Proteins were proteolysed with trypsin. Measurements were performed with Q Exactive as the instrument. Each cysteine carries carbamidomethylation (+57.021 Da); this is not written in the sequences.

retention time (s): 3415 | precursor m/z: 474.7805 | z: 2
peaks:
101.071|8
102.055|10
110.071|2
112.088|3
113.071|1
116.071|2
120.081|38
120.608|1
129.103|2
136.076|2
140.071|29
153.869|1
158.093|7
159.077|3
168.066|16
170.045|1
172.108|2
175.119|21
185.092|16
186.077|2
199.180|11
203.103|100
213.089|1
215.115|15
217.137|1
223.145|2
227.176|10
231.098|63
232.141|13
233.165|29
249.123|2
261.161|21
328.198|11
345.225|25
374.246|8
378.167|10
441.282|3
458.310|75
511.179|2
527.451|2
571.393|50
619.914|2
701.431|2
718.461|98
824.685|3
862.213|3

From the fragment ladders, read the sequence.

At charge 2+, a precursor m/z of 474.7805 gives a neutral mass of 947.546 Da.

y ions read from the C-terminal end; the starting point is water plus a proton (19.018):
y1 175.119: +156.101 = R
y2 232.141: +57.022 = G
y3 345.225: +113.084 = L/I
y4 458.310: +113.085 = L/I
y5 571.393: +113.083 = L/I
y6 718.461: +147.068 = F
Whole peptide (MH+) minus the last y ion: 230.09 = perhaps E + T, or M + V (order unknown)

b fragments, read from the N-terminus, starting with one proton (1.007):
b2 231.098: +230.091 = perhaps E + T, or M + V (order unknown)
b3 378.167: +147.069 = F

Putting the steps together: [230.091]FLLLGR. This is not a full sequence. L = Leu or Ile.

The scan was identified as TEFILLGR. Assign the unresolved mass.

230.091: TE, 230.090 by calculation
Whole peptide: calculated 947.544 Da, measured 947.546.

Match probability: 99%
Matched peaks: 203.103 is a(2)+, 718.461 is y(6)+, 458.310 is y(4)+, 231.098 is b(2)+, 571.393 is y(5)+, 120.081 is imm F, 233.165 is internal FI-CO, 345.225 is y(3)+, 175.119 is y(1)+, 261.161 is internal FI, 215.115 is y(2)-NH3+, 232.141 is y(2)+, 328.198 is y(3)-NH3+, 199.180 is internal IL-CO, 102.055 is imm E, 378.167 is b(3)+, 227.176 is internal IL, 374.246 is internal FIL, 158.093 is y(1)-NH3+, 441.282 is y(4)-NH3+, 112.088 is imm R-NH3, 701.431 is y(6)-NH3+, 213.089 is b(2)-H2O+